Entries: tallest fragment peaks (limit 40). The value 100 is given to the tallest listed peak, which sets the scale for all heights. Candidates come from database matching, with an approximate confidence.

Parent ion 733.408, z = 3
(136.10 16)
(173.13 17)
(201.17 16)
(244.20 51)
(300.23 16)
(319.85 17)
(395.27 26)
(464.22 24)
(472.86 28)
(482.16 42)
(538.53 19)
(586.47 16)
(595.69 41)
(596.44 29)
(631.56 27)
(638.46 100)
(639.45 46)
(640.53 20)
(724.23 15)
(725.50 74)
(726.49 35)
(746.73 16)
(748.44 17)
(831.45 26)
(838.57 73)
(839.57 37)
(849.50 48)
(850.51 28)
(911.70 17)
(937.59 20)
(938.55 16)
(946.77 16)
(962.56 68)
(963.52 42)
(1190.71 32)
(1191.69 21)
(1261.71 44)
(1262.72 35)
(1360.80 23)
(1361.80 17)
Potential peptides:
- DERISFTILDAVISPPTVPK (confidence 99%)
Mods: none | Monoisotopic mass: 2197.1994 Da | Share of listed intensity explained: 82% | Bond coverage: 11 of 19 | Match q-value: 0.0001 | Source protein: DNA-directed RNA polymerase I subunit RPA2 (POLR1B, Q9H9Y6) | Position in protein: 70-89 | Organism: Homo sapiens | Precursor neutral mass: 2197.202 Da | Residues the ladder does not order: D1-R3, I4-F6, P15-V18, P19-K20
Fragment matches:
244.20 → y2
638.46 → y6
319.85 → y6 2+
725.50 → y7
838.57 → y8
937.59 → y9
201.17 → b3 2+
748.44 → b6
849.50 → b7
962.56 → b8
482.16 → b8 2+
538.53 → b9 2+
1190.71 → b10
595.69 → b10 2+
1261.71 → b11
631.56 → b11 2+
1360.80 → b12
831.45 → b7-H2O
472.86 → b8-H2O 2+
639.45 → y6 isotope
726.49 → y7 isotope
839.57 → y8 isotope
850.51 → b7 isotope
938.55 → y9 isotope
963.52 → b8 isotope
1191.69 → b10 isotope
1262.72 → b11 isotope
1361.80 → b12 isotope

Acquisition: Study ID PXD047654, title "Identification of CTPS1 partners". Taxon: Homo sapiens. Recorded for this sample: strain: HEK293T; material: cells; extract: GFP-Trap immunoprecipitate, on-bead tryptic digest. Digest: trypsin. The peptide ions were fragmented by HCD; the mass spectrometer was Orbitrap Fusion. Fragment masses are of low resolution, good to about 0.5 m/z.